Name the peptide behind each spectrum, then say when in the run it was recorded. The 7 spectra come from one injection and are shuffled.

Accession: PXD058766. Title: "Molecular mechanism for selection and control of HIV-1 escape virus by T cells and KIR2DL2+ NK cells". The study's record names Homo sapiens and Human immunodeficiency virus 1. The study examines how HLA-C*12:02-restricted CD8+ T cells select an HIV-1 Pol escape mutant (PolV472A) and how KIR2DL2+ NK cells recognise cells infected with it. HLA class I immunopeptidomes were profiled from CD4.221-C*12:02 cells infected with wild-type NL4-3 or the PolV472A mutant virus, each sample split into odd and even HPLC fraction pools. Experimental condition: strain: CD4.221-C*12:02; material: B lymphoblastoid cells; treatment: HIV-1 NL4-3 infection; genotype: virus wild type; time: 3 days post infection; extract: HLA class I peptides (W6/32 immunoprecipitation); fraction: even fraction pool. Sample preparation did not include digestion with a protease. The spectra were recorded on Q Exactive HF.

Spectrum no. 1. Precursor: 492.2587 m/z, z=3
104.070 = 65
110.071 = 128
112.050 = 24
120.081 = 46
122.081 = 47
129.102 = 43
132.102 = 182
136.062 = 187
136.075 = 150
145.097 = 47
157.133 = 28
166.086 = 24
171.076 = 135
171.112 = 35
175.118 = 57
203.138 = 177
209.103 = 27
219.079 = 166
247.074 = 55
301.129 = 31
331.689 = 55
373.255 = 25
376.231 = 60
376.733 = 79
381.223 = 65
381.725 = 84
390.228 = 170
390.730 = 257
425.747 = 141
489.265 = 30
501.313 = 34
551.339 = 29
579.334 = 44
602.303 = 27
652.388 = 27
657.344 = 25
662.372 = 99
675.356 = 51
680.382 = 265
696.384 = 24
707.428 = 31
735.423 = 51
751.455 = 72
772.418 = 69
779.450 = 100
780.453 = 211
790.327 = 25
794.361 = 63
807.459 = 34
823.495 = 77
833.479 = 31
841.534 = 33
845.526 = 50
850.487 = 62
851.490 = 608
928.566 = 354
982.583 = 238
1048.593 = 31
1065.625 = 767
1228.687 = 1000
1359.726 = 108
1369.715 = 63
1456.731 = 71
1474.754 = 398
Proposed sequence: DMYHSRALQVVR
Estimated confidence: high, 99%
Competing matches: none
What each peak is: 175.118 (y1); 373.255 (y3); 501.313 (y4); 841.534 (y7); 928.566 (y8); 1065.625 (y9); 1228.687 (y10); 1359.726 (y11); 247.074 (b2); 790.327 (b6); 1048.593 (y9-NH3); 219.079 (a2); 1474.754 (parent); 301.129 (YH internal); 110.071 (H immonium); 136.075 (Y immonium)
RT: 42.0 min

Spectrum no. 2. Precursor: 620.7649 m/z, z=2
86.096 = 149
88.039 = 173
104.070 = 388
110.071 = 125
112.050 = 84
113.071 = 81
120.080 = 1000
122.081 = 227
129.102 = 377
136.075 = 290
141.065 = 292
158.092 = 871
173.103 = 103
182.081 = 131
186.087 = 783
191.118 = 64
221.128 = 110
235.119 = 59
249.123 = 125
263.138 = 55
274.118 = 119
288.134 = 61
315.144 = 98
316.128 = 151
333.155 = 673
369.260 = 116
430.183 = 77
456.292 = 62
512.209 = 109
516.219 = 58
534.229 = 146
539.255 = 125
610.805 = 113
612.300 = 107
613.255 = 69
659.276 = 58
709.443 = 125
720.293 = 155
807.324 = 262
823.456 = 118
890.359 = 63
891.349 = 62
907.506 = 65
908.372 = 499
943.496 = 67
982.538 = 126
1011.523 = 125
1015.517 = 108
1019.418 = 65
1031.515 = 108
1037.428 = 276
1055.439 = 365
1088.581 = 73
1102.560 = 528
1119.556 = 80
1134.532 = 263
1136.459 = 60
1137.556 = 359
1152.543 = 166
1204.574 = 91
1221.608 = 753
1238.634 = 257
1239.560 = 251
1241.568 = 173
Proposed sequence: NAFTSGEHTNY
Estimated confidence: high, 99%
Competing matches: none
What each peak is: 182.081 (y1); 534.229 (y4); 720.293 (y6); 807.324 (y7); 908.372 (y8); 1055.439 (y9); 186.087 (b2); 333.155 (b3); 516.219 (y4-H2O); 890.359 (y8-H2O); 891.349 (y8-NH3); 1037.428 (y9-H2O); 315.144 (b3-H2O); 316.128 (b3-NH3); 158.092 (a2); 221.128 (FT-CO internal); 249.123 (FT internal); 110.071 (H immonium); 120.080 (F immonium); 136.075 (Y immonium)
RT: 40.5 min

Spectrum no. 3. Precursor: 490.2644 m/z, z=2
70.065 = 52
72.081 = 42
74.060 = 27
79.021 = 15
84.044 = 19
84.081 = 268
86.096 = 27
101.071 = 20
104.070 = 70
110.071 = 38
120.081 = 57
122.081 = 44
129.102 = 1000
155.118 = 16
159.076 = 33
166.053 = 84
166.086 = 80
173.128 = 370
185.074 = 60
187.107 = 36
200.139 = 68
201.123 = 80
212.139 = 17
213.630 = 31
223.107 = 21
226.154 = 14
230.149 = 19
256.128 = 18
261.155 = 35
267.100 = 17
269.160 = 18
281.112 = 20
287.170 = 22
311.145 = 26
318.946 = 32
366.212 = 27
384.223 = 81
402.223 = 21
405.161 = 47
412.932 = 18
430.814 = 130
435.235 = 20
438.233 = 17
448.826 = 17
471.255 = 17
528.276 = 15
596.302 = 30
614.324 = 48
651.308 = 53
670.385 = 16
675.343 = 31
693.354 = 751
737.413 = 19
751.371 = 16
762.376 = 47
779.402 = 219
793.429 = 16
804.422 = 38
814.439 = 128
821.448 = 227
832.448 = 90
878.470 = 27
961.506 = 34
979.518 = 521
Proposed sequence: SAKPGTKSGF
Estimated confidence: high, 99%
Competing matches: none
What each peak is: 166.086 (y1); 223.107 (y2); 438.233 (y4); 596.302 (y6); 693.354 (y7); 821.448 (y8); 159.076 (b2); 287.170 (b3); 384.223 (b4); 670.385 (b7); 814.439 (b9); 675.343 (y7-H2O); 804.422 (y8-NH3); 402.223 (y8-H2O(2+)); 269.160 (b3-H2O); 366.212 (b4-H2O); 979.518 (parent); 256.128 (PGT internal); 471.255 (PGTKS internal); 528.276 (PGTKSG internal); 70.065 (P immonium); 74.060 (T immonium); 84.081 (K-NH3 immonium); 120.081 (F immonium)
RT: 26.5 min

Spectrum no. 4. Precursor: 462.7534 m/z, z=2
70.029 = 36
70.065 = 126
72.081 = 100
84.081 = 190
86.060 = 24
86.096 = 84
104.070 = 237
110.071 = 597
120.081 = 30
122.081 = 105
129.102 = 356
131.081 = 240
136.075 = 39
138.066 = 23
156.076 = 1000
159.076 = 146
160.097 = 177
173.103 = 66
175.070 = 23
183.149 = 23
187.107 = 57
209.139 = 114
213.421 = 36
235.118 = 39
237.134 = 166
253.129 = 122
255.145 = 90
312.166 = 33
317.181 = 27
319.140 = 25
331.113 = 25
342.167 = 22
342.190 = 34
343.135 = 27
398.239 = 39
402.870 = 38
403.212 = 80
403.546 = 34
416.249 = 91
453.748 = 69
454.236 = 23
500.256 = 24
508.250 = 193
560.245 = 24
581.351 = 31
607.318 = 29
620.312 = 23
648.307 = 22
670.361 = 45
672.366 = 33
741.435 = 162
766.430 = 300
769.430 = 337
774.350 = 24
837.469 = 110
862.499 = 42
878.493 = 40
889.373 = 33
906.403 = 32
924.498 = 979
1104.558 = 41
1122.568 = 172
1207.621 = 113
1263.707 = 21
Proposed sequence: SAGQRLGVH
Estimated confidence: high, 99%
Competing matches: none
What each peak is: 156.076 (y1); 255.145 (y2); 312.166 (y3); 581.351 (y5); 766.430 (y7); 837.469 (y8); 159.076 (b2); 500.256 (b5); 670.361 (b7); 769.430 (b8); 138.066 (y1-H2O); 237.134 (y2-H2O); 131.081 (a2); 741.435 (a8); 453.748 (parent-H2O(2+)); 454.236 (parent-NH3(2+)); 924.498 (parent); 342.190 (GQR internal); 72.081 (V immonium); 86.096 (L/I immonium); 110.071 (H immonium)
RT: 27.6 min

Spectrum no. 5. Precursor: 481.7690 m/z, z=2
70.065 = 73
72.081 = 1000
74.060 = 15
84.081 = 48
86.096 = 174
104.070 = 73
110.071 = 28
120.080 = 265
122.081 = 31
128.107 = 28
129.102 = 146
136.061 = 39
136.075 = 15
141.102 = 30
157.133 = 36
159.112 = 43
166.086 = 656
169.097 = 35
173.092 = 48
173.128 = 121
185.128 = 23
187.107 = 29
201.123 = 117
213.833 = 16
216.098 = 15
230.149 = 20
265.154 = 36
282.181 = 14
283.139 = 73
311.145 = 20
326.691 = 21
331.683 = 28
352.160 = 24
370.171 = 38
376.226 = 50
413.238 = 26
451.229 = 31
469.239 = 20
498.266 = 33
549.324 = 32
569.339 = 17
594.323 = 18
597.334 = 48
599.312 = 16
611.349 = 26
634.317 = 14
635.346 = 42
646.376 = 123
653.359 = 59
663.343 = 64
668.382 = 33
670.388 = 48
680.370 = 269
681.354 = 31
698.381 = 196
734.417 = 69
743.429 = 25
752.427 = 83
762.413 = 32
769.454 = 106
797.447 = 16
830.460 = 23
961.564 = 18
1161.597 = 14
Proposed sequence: VTKPANSVF
Estimated confidence: high, 98%
Competing matches: none
What each peak is: 166.086 (y1); 265.154 (y2); 634.317 (y6); 762.413 (y7); 201.123 (b2); 611.349 (b6); 698.381 (b7); 797.447 (b8); 594.323 (b6-NH3); 680.370 (b7-H2O); 681.354 (b7-NH3); 173.128 (a2); 670.388 (a7); 769.454 (a8); 141.102 (PA-CO internal); 159.112 (SV-CO internal); 169.097 (PA internal); 187.107 (SV internal); 230.149 (TK internal); 283.139 (PAN internal); 370.171 (PANS internal); 469.239 (PANSV internal); 70.065 (P immonium); 72.081 (V immonium); 74.060 (T immonium); 84.081 (K-NH3 immonium); 120.080 (F immonium)
RT: 42.2 min

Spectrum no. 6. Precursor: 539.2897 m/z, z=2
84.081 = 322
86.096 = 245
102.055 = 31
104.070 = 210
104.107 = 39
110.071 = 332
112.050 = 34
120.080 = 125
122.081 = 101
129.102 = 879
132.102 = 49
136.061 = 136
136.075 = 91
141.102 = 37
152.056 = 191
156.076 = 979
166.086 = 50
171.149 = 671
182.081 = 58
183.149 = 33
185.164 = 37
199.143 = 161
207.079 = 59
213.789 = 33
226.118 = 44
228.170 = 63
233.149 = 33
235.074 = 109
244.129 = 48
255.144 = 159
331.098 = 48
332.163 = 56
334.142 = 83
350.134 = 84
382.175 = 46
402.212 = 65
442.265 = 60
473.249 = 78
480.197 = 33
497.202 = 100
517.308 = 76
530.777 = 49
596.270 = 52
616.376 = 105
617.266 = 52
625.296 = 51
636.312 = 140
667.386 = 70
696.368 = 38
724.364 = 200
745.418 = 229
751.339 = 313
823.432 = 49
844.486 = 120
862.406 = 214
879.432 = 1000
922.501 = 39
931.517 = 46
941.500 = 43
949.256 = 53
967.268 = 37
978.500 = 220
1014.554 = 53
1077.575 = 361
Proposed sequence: VVKDYAFVH
Estimated confidence: high, 99%
Competing matches: none
What each peak is: 156.076 (y1); 255.144 (y2); 402.212 (y3); 473.249 (y4); 636.312 (y5); 751.339 (y6); 879.432 (y7); 978.500 (y8); 199.143 (b2); 442.265 (b4); 823.432 (b7); 922.501 (b8); 862.406 (y7-NH3); 171.149 (a2); 530.777 (parent-NH3(2+)); 1077.575 (parent); 228.170 (VK internal); 244.129 (KD internal); 350.134 (DYA internal); 382.175 (YAF internal); 497.202 (DYAF internal); 84.081 (K-NH3 immonium); 110.071 (H immonium); 120.080 (F immonium); 136.075 (Y immonium)
RT: 41.6 min

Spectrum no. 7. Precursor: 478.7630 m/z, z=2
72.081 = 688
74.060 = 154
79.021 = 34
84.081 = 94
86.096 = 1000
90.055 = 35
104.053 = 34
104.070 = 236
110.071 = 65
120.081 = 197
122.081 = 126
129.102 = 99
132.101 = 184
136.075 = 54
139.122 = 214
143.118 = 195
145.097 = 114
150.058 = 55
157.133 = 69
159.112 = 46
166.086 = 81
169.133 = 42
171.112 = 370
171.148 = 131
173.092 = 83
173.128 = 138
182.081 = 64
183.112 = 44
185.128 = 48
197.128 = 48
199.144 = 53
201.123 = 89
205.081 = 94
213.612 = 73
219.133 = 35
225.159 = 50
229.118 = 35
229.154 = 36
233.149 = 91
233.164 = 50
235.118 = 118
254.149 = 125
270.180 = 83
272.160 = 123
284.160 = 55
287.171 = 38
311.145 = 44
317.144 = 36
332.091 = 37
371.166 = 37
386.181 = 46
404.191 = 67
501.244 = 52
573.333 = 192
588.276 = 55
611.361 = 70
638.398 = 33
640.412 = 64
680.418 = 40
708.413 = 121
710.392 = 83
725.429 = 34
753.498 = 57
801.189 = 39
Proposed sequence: VAVVSPHTF
Estimated confidence: high, 99%
Competing matches: none
What each peak is: 166.086 (y1); 404.191 (y3); 501.244 (y4); 588.276 (y5); 171.112 (b2); 270.180 (b3); 386.181 (y3-H2O); 143.118 (a2); 284.160 (VSP internal); 72.081 (V immonium); 74.060 (T immonium); 110.071 (H immonium); 120.081 (F immonium)
RT: 49.3 min